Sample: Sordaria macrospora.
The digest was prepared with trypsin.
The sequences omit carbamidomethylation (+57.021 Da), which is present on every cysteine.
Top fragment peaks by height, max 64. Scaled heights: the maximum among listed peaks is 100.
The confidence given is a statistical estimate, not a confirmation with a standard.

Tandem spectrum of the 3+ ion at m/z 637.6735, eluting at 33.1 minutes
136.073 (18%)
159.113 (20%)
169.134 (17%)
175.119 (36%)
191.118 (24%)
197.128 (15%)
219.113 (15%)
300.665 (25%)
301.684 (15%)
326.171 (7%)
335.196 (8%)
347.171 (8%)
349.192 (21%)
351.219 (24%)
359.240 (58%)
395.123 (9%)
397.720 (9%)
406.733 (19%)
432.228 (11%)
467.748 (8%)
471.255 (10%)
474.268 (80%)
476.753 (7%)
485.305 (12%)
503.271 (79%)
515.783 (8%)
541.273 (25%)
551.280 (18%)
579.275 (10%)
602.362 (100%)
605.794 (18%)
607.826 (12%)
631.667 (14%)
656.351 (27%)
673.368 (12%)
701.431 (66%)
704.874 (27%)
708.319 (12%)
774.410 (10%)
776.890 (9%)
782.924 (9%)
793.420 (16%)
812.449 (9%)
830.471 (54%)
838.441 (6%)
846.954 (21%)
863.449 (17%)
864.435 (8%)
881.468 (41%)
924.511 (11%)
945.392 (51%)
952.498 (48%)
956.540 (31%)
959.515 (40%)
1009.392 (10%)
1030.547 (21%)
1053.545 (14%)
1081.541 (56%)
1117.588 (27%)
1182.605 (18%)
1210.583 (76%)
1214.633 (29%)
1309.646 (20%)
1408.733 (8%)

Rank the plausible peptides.
FAQRPPPSAEEVKDALR [99%]

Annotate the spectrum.
y1 (175.12), a2 (191.12), b2 (219.11), b5++ (300.67), y5++ (301.68), b3 (347.17), b6++ (349.19), y6++ (351.22), y3 (359.24), b7++ (397.72), y7-H2O++ (406.73), b8-H2O++ (432.23), b9-H2O++ (467.75), y8-H2O++ (471.26), y4 (474.27), b9++ (476.75), b4 (503.27), y9++ (515.78), b10++ (541.27), int. PPPSAE (579.28), y5 (602.36), b11++ (605.79), y11++ (607.83), prec-H2O+++ (631.67), y12++ (656.35), y6 (701.43), y13++ (704.87), y14-NH3++ (774.41), b14++ (776.89), y14++ (782.92), y7 (830.47), y15-NH3++ (838.44), y15++ (846.95), b8-H2O (863.45), b8-NH3 (864.44), b8 (881.47), b9 (952.50), y8 (959.52), y9 (1030.55), a10 (1053.55), b10 (1081.54), y10 (1117.59), b11 (1210.58), y11 (1214.63), b12 (1309.65), y13 (1408.73)